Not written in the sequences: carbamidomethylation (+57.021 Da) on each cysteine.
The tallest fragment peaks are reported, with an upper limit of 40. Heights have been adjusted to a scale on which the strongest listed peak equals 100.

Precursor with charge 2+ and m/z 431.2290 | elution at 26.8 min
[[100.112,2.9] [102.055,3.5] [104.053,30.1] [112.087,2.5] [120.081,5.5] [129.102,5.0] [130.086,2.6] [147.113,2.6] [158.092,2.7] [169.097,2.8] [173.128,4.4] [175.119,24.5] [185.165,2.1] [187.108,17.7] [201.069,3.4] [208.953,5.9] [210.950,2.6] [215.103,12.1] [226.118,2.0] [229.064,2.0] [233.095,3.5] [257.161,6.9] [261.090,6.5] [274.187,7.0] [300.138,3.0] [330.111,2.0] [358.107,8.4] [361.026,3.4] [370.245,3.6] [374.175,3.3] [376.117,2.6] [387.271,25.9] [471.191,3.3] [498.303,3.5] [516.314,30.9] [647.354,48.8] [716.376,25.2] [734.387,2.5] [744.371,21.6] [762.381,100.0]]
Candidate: VS(+27.99)MELVR [75%] / (+27.99)-VSMELVR [10%]
Taxon: Mus musculus
Neutral mass: 860.443 Da
What each peak is (best match):
175.119 → y1
274.187 → y2
387.271 → y3
516.314 → y4
647.354 → y5
762.381 → y6
215.103 → b2
158.092 → y1-NH3
257.161 → y2-NH3
370.245 → y3-NH3
498.303 → y4-H2O
744.371 → y6-H2O
187.108 → a2
233.095 → ME-CO internal
261.090 → ME internal
358.107 → S(+27.99)ME-H2O internal
374.175 → MEL internal
376.117 → S(+27.99)ME internal
102.055 → imm(E)
104.053 → imm(M)
112.087 → imm(R-NH3)

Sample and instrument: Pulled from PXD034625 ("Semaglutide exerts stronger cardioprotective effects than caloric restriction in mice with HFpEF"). The sample is from Mus musculus. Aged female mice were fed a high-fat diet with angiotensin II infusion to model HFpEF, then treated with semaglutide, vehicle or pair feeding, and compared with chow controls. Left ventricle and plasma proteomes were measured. The peptides result from digestion with trypsin. Fragmentation was carried out by HCD.